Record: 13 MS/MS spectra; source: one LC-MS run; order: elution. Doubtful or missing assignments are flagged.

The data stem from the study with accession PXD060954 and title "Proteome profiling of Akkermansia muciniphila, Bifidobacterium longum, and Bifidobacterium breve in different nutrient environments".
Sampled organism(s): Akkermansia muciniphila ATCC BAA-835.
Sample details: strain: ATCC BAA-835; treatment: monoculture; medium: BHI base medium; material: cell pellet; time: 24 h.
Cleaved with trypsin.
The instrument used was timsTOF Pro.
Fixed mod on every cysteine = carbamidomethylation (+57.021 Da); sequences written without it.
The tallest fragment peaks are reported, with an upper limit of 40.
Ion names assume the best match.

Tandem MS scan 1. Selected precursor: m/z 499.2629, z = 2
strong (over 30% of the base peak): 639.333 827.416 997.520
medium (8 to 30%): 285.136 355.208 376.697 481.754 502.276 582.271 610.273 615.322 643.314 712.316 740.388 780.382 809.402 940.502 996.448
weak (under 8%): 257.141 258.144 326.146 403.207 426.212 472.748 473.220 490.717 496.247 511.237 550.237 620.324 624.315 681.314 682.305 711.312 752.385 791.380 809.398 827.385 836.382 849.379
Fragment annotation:
257.141: HF-CO internal
258.144: b3
285.136: HF internal
326.146: STH internal
355.208: y3
426.212: b8 2+
496.247: b5
502.276: y4
615.322: a6
639.333: y5
643.314: b6
740.388: y6
752.385: a7
780.382: b7
809.402: y7-H2O
827.416: y7
940.502: y8
997.520: p
Best candidate: GISTHFHAK - very strong
PTMs: none; Elemental formula: C45H68N14O12; Mass error: -2.9 ppm; Peptide ends: one end was not made by the enzyme; Residues the ladder does not order: none

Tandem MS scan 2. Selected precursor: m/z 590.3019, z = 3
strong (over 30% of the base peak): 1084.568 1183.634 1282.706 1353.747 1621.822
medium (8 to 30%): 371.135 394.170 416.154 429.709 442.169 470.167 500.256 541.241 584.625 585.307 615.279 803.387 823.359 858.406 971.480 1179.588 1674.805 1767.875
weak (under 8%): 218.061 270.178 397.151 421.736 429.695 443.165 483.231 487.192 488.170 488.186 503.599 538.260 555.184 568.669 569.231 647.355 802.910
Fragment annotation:
270.178: AVV internal
416.154: b4
429.709: y7 2+
470.167: b5-NH3
483.231: y4-NH3
487.192: b5
500.256: y4
569.231: b6-NH3
584.625: p-NH3 3+
615.279: y5
802.910: y15-NH3 2+
858.406: y7
971.480: y8
1084.568: y9
1183.634: y10
1282.706: y11
1353.747: y12
1621.822: y15
Best candidate: FD(-h2o)GNAVVIIDKDNNPR - strong
PTMs: dehydration on D2; Elemental formula: C77H121N23O25; Mass error: -3.7 ppm; Residues the ladder does not order: D2-N4, D10-K11, N13-R16

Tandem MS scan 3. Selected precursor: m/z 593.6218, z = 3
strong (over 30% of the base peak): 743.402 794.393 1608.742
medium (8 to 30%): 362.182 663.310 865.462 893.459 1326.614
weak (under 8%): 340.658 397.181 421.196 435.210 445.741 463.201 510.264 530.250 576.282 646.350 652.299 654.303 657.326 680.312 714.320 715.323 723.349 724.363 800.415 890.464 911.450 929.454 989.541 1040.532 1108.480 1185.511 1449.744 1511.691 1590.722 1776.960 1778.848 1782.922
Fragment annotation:
421.196: PWH internal
654.303: y11-H2O 2+
663.310: y11 2+
800.415: y7
911.450: y8-H2O
929.454: y8
1511.691: y12
1590.722: y13-H2O
1608.742: y13
1778.848: p
Best candidate: GLPWHCVELT(-h2o)EEQAK - very weak or GLPWHCVELTEE(-h2o)QAK - very weak or GLPWHCVELTE(-h2o)EQAK - very weak

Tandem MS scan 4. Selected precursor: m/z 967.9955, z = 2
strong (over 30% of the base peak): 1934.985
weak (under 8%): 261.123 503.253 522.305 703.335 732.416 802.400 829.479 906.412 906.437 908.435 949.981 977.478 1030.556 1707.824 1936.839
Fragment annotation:
522.305: y4
829.479: b7
906.437: y8
977.478: y9
1707.824: y15
1934.985: p
Best candidate: KVPYEIVEAPN(deam)GDAYIR - moderate

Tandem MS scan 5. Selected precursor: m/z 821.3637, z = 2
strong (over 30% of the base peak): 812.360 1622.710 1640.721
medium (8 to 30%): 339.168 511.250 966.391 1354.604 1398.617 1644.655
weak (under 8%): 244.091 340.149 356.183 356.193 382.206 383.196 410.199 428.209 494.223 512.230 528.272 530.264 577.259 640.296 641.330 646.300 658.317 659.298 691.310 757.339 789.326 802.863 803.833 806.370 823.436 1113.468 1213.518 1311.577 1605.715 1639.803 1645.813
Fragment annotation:
244.091: b2
339.168: b3-H2O
340.149: b3-NH3
410.199: b4-H2O
428.209: b4
511.250: b5-H2O
512.230: b5-NH3
577.259: y4
658.317: b6-H2O
659.298: b6-NH3
691.310: y11-NH3 2+
757.339: y12 2+
789.326: y6-NH3
806.370: y6
812.360: p-H2O 2+
966.391: y7
1113.468: y8
1398.617: y11
Best candidate: QN(deam)LATFCQTWDEK - very strong
PTMs: deamidation on N2; Elemental formula: C71H104N18O25S; Mass error: -0.7 ppm; Residues the ladder does not order: L3-A4, Q8-T9, W10-K13

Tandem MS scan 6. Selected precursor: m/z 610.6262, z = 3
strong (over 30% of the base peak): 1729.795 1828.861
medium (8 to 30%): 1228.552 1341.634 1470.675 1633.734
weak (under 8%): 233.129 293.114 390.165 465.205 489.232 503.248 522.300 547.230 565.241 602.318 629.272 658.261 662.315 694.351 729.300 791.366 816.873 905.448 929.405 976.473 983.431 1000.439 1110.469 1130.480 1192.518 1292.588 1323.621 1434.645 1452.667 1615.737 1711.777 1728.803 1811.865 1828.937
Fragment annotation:
390.165: PYE internal
489.232: b4
503.248: PYEI internal
522.300: y4
565.241: y10 2+
602.318: b5
662.315: y12-H2O 2+
694.351: y6
791.366: y7-NH3
905.448: y8
976.473: y9
1228.552: y11
1323.621: y12-H2O
1341.634: y12
1452.667: y13-H2O
1470.675: y13
1615.737: y14-H2O
1633.734: y14
Best candidate: VPYEIVEAPNGDAYIR with an aluminium ion in place of three protons (+23.958 Da) (unlocalised) - strong

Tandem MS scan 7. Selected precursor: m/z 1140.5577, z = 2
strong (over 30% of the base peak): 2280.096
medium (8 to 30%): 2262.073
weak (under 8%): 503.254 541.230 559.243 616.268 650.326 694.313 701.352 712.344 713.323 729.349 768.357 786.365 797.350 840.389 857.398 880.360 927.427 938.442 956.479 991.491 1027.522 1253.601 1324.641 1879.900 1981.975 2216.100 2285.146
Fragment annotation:
503.254: y6
541.230: b6-H2O
559.243: b6
616.268: b7
650.326: y7
701.352: a8
712.344: y16 2+
729.349: b8
768.357: b9-H2O
786.365: b9
797.350: y8
840.389: b10-NH3
857.398: b10
956.479: b11
1027.522: b12
1253.601: y14
1324.641: y15
1879.900: y22
2280.096: p
Best candidate: NANTGTGIGAVAGGLTGAM(ox)FGGGNAK - strong
PTMs: oxidation on M19; Elemental formula: C94H154N30O34S; Mass error: +1.9 ppm; Peptide ends: one end was not made by the enzyme; Residues the ladder does not order: N1-T4, G5-T6, G13-A18, G21-K26

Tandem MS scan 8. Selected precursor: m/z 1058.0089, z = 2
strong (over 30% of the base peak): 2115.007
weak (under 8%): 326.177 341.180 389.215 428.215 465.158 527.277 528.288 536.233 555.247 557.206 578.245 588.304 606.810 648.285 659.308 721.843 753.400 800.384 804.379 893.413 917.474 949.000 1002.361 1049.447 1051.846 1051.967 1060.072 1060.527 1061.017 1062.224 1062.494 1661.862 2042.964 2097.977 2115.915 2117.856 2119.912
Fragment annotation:
389.215: y3
465.158: b4
578.245: b5
588.304: y5
804.379: y7
917.474: y8
2115.007: p
Best candidate: DYEGICPIIHITN(deam)AQNQK - strong
PTMs: deamidation on N13; Elemental formula: C91H143N25O31S; Mass error: -3.3 ppm; Residues the ladder does not order: D1-G4, C6-H10, T12-N13, A14-Q15, N16-K18

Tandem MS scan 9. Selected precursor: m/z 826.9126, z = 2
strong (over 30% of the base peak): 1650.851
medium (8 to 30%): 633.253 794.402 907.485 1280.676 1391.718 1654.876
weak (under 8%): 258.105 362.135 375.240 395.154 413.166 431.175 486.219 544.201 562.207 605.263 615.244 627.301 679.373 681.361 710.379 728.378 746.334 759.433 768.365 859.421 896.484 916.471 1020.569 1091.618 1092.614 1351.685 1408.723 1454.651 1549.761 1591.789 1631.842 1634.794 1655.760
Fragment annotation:
362.135: TEM internal
413.166: b4-H2O
431.175: b4
544.201: b5-H2O
615.244: b6-H2O
633.253: b6
679.373: y6
746.334: b7
794.402: y7
859.421: b8
907.485: y8
1020.569: y9
1351.685: y12
Best candidate: EATEMAILN(deam)ANYIAK - strong
PTMs: deamidation on N9; Elemental formula: C72H117N17O25S; Mass error: -1.3 ppm; Residues the ladder does not order: E1-T3, M5-A6, A10-K15

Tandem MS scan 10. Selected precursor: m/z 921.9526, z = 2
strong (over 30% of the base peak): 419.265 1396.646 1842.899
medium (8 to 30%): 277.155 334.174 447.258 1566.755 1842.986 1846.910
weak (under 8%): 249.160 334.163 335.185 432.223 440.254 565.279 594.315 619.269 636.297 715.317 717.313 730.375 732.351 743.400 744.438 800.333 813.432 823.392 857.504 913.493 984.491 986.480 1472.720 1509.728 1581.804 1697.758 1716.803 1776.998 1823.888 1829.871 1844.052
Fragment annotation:
249.160: a2
277.155: b2
334.174: b3
419.265: a4
447.258: b4
715.317: y7
730.375: b7
984.491: y10
1396.646: y14
1509.728: y15
1566.755: y16
1842.899: p
Best candidate: YLGIPGEEGLVGHGLTAC - strong
PTMs: only the fixed ones; Elemental formula: C81H127N21O26S; Mass error: -4.1 ppm; Peptide ends: one end was not made by the enzyme; Residues the ladder does not order: Y1-L2, P5-E7, G9-V11, G12-C18

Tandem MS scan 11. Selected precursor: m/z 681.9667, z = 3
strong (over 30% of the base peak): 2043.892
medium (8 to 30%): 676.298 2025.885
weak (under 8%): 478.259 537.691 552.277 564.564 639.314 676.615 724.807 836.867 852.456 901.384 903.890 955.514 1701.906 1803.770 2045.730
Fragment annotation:
639.314: y11 2+
676.298: p-NH3 3+
836.867: y14 2+
901.384: y15 2+
2043.892: p
Best candidate: EIELEDPFENM(ox)GAQLVR with a calcium ion in place of two protons (+37.947 Da); the site is not settled - very weak

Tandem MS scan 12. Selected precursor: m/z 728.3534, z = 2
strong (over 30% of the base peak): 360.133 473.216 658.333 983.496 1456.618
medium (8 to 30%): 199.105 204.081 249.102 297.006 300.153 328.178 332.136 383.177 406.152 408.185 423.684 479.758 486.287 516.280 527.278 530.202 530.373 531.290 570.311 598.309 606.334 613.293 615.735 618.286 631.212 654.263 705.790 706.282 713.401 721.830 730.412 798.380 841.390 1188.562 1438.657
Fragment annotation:
204.081: a2
332.136: a3
360.133: b3
473.216: b4
658.333: y5
798.380: b7
983.496: y8
Best candidate: CAQLPDIFQNIH - weak

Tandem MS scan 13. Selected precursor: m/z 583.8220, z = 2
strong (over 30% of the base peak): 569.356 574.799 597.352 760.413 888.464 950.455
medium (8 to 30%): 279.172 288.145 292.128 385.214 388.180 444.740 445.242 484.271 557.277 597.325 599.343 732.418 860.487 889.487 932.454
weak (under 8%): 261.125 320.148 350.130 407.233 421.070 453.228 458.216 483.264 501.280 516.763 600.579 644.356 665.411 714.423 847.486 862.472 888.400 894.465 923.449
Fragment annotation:
279.172: y2
288.145: b2
292.128: YQ internal
407.233: y3
444.740: b7 2+
484.271: b4
501.280: b8 2+
569.356: a5
597.352: b5
732.418: a6
760.413: b6
862.472: y7-NH3
888.464: b7
Best candidate: MRPVIYQLF - very strong
PTMs: none; Elemental formula: C56H87N13O12S; Mass error: -2.0 ppm; Peptide ends: one end was not made by the enzyme; Residues the ladder does not order: M1-R2, P3-V4